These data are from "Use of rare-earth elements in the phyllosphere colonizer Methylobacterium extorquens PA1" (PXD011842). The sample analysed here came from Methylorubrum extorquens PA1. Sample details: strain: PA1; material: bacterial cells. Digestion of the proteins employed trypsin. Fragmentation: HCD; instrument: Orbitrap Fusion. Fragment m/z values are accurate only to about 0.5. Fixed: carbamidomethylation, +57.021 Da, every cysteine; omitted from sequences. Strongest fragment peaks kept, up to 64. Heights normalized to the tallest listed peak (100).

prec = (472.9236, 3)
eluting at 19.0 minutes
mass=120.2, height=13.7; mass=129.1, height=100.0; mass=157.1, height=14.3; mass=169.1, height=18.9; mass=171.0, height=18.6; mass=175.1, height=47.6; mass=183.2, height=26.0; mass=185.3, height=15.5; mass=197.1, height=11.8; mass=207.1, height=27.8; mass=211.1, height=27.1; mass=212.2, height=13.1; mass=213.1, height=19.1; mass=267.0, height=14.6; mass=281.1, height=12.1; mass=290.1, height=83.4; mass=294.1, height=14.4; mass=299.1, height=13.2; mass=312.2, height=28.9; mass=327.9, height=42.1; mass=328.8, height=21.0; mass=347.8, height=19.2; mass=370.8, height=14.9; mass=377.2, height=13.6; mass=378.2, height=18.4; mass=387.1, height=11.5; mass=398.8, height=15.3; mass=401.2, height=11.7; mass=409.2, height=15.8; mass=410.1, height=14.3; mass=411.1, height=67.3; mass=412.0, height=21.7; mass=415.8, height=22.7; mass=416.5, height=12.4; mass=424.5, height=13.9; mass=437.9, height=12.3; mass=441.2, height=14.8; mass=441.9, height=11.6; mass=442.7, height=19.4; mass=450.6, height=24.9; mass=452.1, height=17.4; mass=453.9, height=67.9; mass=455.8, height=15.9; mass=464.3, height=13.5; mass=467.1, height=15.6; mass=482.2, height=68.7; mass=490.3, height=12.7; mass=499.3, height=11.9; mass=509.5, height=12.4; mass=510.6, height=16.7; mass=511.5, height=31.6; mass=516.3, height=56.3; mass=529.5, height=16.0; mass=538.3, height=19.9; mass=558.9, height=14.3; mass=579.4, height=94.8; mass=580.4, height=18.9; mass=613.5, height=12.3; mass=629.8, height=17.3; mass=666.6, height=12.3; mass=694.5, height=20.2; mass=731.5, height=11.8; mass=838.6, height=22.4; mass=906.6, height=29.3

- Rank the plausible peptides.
  ATKPLPDDPAVHR (confidence 0.99)

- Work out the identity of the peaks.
  175.1  y1
290.1  y5^2
312.2  y2
347.8  y6^2
411.1  y3
412.0  y3 M+1
453.9  y8^2
464.3  y4-H2O
482.2  y4
510.6  y9^2
511.5  b5
558.9  y10^2
579.4  y5
580.4  y5 M+1
694.5  y6
838.6  b8
906.6  y8